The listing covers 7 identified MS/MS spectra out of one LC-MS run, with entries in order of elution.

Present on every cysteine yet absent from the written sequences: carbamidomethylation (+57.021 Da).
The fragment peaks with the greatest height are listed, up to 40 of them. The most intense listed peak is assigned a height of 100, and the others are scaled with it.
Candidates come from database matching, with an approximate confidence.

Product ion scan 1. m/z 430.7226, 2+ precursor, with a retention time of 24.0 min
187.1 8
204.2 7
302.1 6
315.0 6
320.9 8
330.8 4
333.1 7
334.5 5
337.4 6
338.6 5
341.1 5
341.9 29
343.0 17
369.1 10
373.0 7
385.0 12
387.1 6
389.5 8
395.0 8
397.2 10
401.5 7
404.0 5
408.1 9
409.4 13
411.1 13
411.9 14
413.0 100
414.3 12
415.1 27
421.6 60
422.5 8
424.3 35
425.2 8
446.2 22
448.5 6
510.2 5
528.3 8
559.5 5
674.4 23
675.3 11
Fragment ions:
421.6 → prec-18^2
415.1 → b4
674.4 → y6
446.2 → y4
675.3 → y6 iso1
397.2 → b4-18
187.1 → b2
528.3 → b5
204.2 → y2
333.1 → y3
302.1 → b3
510.2 → b5-18
559.5 → y5
Top candidate: ADDLLEGK
Posterior probability: 0.99
Mass error: +2.2 ppm; Cleavages seen: 5 of 7; Observed mass: 859.431 Da

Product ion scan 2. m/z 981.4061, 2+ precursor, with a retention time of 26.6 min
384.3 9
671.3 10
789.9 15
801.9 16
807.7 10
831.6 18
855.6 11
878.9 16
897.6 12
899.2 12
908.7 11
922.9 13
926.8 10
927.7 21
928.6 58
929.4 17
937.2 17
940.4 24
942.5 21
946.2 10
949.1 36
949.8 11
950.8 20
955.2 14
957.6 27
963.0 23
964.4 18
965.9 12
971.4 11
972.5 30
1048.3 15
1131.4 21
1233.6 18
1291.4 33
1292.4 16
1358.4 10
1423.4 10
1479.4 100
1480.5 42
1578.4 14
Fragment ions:
1479.4 → y12
1480.5 → y12 iso1
1291.4 → y10
972.5 → prec-18^2
1131.4 → y9 or b11-18
831.6 → b8
1292.4 → y10 iso1
789.9 → y13^2
1578.4 → y13
971.4 → y8
671.3 → b7
384.3 → b4
Top candidate: GINVVGMCCTGNEM(+15.99)TM(+15.99)R
Posterior probability: 0.90
Mass error: +2.2 ppm; Cleavages seen: 5 of 16; Observed mass: 1960.798 Da

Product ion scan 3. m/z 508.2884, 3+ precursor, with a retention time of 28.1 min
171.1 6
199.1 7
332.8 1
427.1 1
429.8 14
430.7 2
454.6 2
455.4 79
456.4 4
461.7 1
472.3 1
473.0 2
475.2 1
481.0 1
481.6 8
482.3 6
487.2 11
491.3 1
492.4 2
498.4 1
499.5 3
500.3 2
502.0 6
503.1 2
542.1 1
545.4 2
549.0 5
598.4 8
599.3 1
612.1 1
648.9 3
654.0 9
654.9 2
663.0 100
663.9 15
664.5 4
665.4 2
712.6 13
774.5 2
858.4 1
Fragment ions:
663.0 → y12^2
712.6 → y13^2
654.0 → y12-18^2
598.4 → y11^2 or y6-18
199.1 → b2
171.1 → a2
549.0 → y10^2
Top candidate: VVEVLHDDLVTGVK
Posterior probability: 0.99
Mass error: +2.0 ppm; Cleavages seen: 3 of 13; Observed mass: 1521.843 Da

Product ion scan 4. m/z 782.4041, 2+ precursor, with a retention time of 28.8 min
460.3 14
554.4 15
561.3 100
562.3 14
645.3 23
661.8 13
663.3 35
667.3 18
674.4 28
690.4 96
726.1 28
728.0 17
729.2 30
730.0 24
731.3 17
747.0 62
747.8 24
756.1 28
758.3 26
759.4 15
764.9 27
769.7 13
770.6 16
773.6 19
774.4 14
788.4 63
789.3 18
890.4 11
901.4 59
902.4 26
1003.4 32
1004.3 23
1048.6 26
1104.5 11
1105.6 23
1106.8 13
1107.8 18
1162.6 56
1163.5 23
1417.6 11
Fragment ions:
561.3 → y5
690.4 → y13^2
788.4 → y7
901.4 → y8
1162.6 → y11
663.3 → b7
1003.4 → b10
674.4 → y6
726.1 → y14^2
902.4 → y8 iso1
1048.6 → y9
758.3 → b8-18
1004.3 → b10 iso1
1163.5 → y11 iso1
1105.6 → y10
645.3 → b7-18
773.6 → prec-18^2
789.3 → y7 iso1
759.4 → b8-18 iso1
460.3 → y4
562.3 → y5 iso1
661.8 → y12^2
1106.8 → y10 iso1
1417.6 → b14
890.4 → b9
1104.5 → b11
Top candidate: IAGCGGFINITQNAK
Posterior probability: 0.99
Mass error: +3.9 ppm; Cleavages seen: 12 of 14; Observed mass: 1562.794 Da

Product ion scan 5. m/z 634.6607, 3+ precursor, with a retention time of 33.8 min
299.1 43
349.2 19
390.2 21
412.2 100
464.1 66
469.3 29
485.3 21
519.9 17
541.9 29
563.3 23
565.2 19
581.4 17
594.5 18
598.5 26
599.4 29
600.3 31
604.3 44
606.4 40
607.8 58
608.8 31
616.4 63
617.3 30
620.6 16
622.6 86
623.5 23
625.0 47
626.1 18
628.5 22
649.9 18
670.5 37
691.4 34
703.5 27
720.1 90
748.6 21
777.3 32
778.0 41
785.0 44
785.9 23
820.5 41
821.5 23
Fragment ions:
720.1 → b13^2
464.1 → y4
820.5 → y7
606.4 → b11^2
670.5 → b12^2
691.4 → y6
541.9 → b10^2
821.5 → y7 iso1
563.3 → y5
485.3 → b9^2
349.2 → y3
Top candidate: KMAPVLEEALEQVDSSR
Posterior probability: 0.99
Mass error: +2.0 ppm; Cleavages seen: 6 of 16; Observed mass: 1900.960 Da

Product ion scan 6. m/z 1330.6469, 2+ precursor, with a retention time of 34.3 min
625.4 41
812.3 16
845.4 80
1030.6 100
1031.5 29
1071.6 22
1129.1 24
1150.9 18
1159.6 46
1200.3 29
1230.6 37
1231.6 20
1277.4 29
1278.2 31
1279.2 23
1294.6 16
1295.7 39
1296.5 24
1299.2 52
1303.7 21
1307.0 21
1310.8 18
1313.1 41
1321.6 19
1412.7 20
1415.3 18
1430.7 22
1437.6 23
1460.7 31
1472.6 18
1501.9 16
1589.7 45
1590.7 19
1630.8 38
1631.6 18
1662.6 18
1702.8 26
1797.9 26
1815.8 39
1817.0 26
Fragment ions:
1030.6 → y9
845.4 → y7
1159.6 → y10
1589.7 → y14
625.4 → y5
1815.8 → b18
1630.8 → b16
1230.6 → y11
1460.7 → y13
1031.5 → y9 iso1
1797.9 → b18-18
1702.8 → y15
1817.0 → b18 iso1
1071.6 → b11
1430.7 → b14
1231.6 → y11 iso1
1412.7 → b14-18
1590.7 → y14 iso1
1321.6 → prec-18^2
1631.6 → b16 iso1
1501.9 → b15
812.3 → b9-18
Top candidate: MVLVGATASQIEETAEGQGYYSTVR
Posterior probability: 0.90
Mass error: -0.3 ppm; Cleavages seen: 8 of 24; Protein: UDP-N-acetylmuramoylalanine--D-glutamate ligase (murD, A0AAC9QXR6); Observed mass: 2659.279 Da

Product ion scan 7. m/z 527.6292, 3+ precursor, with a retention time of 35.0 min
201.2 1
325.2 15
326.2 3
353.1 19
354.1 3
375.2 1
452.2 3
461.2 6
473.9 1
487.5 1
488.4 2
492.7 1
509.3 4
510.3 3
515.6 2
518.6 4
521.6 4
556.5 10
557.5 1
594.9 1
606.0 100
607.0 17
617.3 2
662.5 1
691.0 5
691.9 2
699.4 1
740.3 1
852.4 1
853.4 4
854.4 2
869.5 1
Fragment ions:
606.0 → y10^2
353.1 → b4-18 or b7^2
556.5 → y9^2
461.2 → y12^3
691.0 → y12^2
452.2 → b5-18
Top candidate: EAGIVHPFLELLDK
Posterior probability: 0.99
Mass error: +3.0 ppm; Cleavages seen: 3 of 13; Protein: Xaa-His dipeptidase (B2M23_16060, A0AAC9QWA9); Observed mass: 1579.866 Da

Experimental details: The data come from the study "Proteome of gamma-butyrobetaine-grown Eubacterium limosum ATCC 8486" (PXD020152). The sample under study is from Eubacterium limosum. Experimental condition: strain: ATCC 8486; genome: CP019962.1; material: cells; treatment: gamma-butyrobetaine as growth substrate; dose: 50 mM; medium: defined anaerobic low salt medium. Enzyme: trypsin. Analysis was carried out on Orbitrap Fusion. Fragments were measured at unit resolution, so match them within 0.5 m/z.